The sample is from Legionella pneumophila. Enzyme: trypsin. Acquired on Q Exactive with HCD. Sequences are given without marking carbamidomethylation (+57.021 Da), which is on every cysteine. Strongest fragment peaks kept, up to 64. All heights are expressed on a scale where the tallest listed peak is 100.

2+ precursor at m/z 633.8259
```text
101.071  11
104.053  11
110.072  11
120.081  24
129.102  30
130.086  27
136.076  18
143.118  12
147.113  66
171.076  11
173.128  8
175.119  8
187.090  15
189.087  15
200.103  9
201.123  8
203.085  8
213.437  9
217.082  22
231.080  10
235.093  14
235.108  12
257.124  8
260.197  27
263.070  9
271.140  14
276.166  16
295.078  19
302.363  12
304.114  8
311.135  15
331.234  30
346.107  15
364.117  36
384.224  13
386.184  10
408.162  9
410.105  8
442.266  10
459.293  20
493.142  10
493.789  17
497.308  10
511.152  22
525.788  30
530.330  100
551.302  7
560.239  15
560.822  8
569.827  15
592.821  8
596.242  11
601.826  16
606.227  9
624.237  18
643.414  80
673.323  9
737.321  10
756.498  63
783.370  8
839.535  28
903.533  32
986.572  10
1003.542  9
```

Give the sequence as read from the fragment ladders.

The precursor is at m/z 633.8259, its charge is 2+, and its neutral mass is 1265.637 Da.

y series read C-terminus first; origin at water plus a proton (19.018):
y1 147.113: +128.095 = K
y2 260.197: +113.084 = L/I
y3 331.234: +71.037 = A
y4 459.293: +128.059 = Q
y5 530.330: +71.037 = A
y6 643.414: +113.084 = L/I
y7 756.498: +113.084 = L/I
y8 903.533: +147.035 = M(+15.99)
The gap from the last y ion to the whole peptide (MH+) is 363.11, which corresponds to residues left unassigned

The b series is read from the N-terminus and starts from a proton (1.007):
b2 217.082: +216.075 = perhaps D + T, or E + S (order unknown)
b3 364.117: +147.035 = M(+15.99)
b4 511.152: +147.035 = M(+15.99)
b5 624.237: +113.085 = L/I
b6 737.321: +113.084 = L/I

The steps fix {216.075}M(ox)M(ox)LLAQALK, where a mass stands for residues that they leave open. I and L are not distinguished.

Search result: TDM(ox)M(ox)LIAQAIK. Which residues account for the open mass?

216.075 = TD (calculated 216.075)
The peptide's calculated mass is 1265.636 Da.

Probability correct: 99%
Ions assigned:
530.330: y5
643.414: y6
147.113: y1
756.498: y7
364.117: b3
903.533: y8
331.234: y3
525.788: y9++
129.102: y1-H2O
839.535: y8-CH4SO
260.197: y2
130.086: y1-NH3
217.082: b2
511.152: b4
459.293: y4
295.078: internal M(ox)M(ox)
624.237: b5
493.789: y9-CH4SO++
601.826: p-CH4SO++
189.087: a2
346.107: b3-H2O
560.239: b5-CH4SO
271.140: internal AQA
384.224: internal IAQA
104.053: imm M
101.071: imm Q
596.242: a5
493.142: b4-H2O
442.266: y4-NH3
986.572: y9-CH4SO
737.321: b6
408.162: internal M(ox)M(ox)L
263.070: internal DM(ox)
200.103: internal AQ
673.323: b6-CH4SO
606.227: b5-H2O
410.105: internal DM(ox)M(ox)